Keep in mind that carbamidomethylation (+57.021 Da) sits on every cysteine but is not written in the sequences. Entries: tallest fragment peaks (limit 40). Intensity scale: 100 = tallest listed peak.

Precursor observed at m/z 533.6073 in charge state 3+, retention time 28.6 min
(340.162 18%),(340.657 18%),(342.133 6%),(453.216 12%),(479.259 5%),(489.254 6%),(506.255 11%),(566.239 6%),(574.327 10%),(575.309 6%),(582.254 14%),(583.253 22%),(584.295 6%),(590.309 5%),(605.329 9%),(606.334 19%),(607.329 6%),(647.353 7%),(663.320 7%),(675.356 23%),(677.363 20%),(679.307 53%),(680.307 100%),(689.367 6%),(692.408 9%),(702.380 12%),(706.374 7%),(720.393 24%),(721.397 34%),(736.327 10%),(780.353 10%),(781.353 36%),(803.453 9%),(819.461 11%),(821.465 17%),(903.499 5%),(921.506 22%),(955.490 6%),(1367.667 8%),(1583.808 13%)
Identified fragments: 453.22 = y(3), 582.25 = y(4), 679.31 = y(5), 340.16 = y(5)++, 780.35 = y(6), 720.39 = b(6), 819.46 = b(7), 1367.67 = y(11)-NH3, 702.38 = b(6)-H2O, 903.50 = b(8)-NH3, 342.13 = PED internal
First choice: TIKETFVTPEDYR, probability 0.90
Formula: C72H111N17O24
Precursor error: +0.8 ppm
Intensity explained: 28%
Bonds covered: 5 of 12
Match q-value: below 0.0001
Precursor neutral mass: 1597.800 Da

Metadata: The specimen is from Flavobacterium johnsoniae. The enzyme used for digestion was trypsin. Instrument of acquisition: timsTOF Pro.